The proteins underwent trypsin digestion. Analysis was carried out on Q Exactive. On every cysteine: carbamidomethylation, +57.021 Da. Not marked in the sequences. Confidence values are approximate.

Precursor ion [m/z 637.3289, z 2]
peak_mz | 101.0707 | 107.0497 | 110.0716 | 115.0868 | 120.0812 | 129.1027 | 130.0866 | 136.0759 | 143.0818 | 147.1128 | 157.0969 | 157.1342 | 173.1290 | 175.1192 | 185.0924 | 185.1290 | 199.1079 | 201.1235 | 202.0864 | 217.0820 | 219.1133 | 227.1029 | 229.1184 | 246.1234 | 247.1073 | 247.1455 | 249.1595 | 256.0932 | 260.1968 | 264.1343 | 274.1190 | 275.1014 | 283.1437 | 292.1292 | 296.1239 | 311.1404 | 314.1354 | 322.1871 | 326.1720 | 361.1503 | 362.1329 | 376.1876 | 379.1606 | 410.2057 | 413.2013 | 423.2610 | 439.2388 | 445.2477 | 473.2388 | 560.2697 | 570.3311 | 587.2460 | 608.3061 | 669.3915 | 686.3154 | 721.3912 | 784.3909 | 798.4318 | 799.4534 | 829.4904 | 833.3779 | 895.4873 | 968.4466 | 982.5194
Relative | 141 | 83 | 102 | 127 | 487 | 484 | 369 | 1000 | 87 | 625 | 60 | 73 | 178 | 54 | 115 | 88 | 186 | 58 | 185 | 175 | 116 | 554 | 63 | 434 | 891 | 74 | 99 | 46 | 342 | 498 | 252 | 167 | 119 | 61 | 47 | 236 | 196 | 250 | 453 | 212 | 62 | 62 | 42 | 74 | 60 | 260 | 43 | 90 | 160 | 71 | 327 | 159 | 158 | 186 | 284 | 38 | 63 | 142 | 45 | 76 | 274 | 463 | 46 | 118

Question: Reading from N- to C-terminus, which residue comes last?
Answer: Lysine [K].

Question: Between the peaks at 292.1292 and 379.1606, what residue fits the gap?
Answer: The observed gap, 87.0314, agrees with the residue mass of serine (S), 87.0320.

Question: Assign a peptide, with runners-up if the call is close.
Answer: QYSPEVFYLK (99%)

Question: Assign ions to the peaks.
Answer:
136.0759 → immonium Y
147.1128 → y1
227.1029 → internal PE
264.1343 → a2
120.0812 → immonium F
129.1027 → y1-18
895.4873 → y7
326.1720 → internal PEV
130.0866 → y1-17
260.1968 → y2
570.3311 → y4
686.3154 → b6-18
833.3779 → b7-18
423.2610 → y3
274.1190 → b2-18
311.1404 → internal FY
361.1503 → b3-18
314.1354 → internal SPE
669.3915 → y5
199.1079 → internal PE-28
275.1014 → b2-17
473.2388 → internal PEVF
587.2460 → b5-18
798.4318 → y6
101.0707 → a1
283.1437 → internal FY-28
982.5194 → y8
185.0924 → internal SP
247.1455 → internal VF
410.2057 → internal VFY
229.1184 → internal EV
376.1876 → internal EVF
362.1329 → b3-17
292.1292 → b2
413.2013 → internal SPEV
157.0969 → internal SP-28
201.1235 → internal EV-28
296.1239 → internal SPE-18
439.2388 → y7-18(2+)
379.1606 → b3

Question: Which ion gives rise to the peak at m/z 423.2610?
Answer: Assignment for m/z 423.2610: y3, i.e. the last 3 residues (YLK), charge 1+.

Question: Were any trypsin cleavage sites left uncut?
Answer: None present.

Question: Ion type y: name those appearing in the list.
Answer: y1, y2, y3, y4, y5, y6, y7 and y8.

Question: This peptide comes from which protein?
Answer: Ferredoxin-NADP(+) reductase subunit alpha (TPE_1107, S5ZZD5, Treponema pedis), residues 9 to 18.